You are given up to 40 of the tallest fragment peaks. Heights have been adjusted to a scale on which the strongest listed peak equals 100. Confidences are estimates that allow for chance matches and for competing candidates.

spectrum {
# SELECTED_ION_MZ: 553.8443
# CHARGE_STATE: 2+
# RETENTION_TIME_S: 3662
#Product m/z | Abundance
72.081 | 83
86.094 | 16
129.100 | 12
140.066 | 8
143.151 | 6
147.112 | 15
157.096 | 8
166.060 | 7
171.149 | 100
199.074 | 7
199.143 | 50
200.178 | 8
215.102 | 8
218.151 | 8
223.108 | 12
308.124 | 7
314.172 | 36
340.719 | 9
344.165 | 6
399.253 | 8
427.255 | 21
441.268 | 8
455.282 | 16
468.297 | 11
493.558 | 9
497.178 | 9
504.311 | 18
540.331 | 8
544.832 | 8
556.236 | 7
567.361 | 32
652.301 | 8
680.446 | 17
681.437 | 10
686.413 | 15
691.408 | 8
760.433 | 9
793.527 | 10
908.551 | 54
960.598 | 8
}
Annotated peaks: y1 +K at 147.112, y2 +A at 218.151, y4 +HI at 468.297, y5 +V at 567.361, y6 +I at 680.446, y7 +L at 793.527, y8 +D at 908.551, y9++ +V at 504.311, b2 +VV at 199.143, b3 +D at 314.172, b4 +L at 427.255, b5 +I at 540.331, b9 at 960.598, a2 at 171.149, VD internal at 215.102, VDLI internal at 441.268, immonium V at 72.081, immonium L/I at 86.094
Candidates, best first:
* VVDLIVHIAK - 0.90
PTMs: none
Bonds covered: 8 of 9
From protein: Glyceraldehyde-3-phosphate dehydrogenase (L484_006912, W9SF99)
Location: 338-347
Observed mass: 1105.674 Da
Order not shown by the fragments: H7-I8

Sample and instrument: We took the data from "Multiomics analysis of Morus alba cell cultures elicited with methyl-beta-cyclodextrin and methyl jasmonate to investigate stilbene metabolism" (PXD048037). Species of origin: Morus alba. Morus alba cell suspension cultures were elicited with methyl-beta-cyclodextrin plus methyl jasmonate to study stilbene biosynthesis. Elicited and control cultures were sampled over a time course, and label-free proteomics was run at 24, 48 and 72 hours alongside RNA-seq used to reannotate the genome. Sample details: material: suspension culture cells; extract: total protein, phenol extraction, tryptic digest. The protease used was trypsin. Instrument and fragmentation method: 6550 iFunnel Q-TOF LC/MS, CID.